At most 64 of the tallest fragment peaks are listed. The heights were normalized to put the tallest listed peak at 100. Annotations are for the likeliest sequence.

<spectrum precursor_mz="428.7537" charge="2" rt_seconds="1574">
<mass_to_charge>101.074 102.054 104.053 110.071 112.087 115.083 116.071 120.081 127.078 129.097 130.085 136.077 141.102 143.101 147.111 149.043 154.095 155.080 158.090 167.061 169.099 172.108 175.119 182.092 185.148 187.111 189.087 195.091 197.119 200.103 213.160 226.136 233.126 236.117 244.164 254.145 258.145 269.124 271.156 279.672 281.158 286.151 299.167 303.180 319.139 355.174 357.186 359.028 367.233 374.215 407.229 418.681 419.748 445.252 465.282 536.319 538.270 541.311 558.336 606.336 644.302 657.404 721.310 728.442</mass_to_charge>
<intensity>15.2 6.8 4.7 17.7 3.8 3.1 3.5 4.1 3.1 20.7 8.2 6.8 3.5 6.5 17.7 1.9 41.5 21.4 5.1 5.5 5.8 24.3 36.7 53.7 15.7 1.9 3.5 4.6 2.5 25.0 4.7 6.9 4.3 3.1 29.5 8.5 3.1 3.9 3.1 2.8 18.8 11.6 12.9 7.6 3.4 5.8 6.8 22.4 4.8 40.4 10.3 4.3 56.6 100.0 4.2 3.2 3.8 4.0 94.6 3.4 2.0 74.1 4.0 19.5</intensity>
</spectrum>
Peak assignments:
mz,ion
112.09,Imm-R-NH3
158.09,y1-NH3
172.11,a2
175.12,y1
182.09,b2-H2O
200.10,b2
213.16,int(VL)
271.16,y5-NH3 2+
279.67,y5 2+
281.16,b3-H2O
286.15,y2-NH3
303.18,y2
357.19,y3-NH3
374.22,y3
419.75,prec-H2O 2+
445.25,y4
465.28,b5-H2O
536.32,b6-H2O
541.31,y5-NH3
558.34,y5
657.40,y6
728.44,y7
First choice: QAVLAAQR, 0.99
Mods: none
Elemental formula: C36H65N13O11
Calculated mass: 855.4926 Da
Intensity explained: 62%
Protein: Endothelial differentiation-related factor 1 homolog (EDF1, Q5ZMC0)
Residues the ladder does not order: none

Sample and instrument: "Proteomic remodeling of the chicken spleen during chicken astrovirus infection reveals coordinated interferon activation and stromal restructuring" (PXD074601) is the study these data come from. The sample was obtained from Gallus gallus. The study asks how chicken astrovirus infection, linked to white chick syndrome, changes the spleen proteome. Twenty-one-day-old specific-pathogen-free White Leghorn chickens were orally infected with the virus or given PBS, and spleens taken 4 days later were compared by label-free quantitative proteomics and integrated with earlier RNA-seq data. Sample details: strain: specific-pathogen-free White Leghorn; material: spleen; time: 4 days post-infection. Digestion enzyme: trypsin. Data were collected on Q Exactive.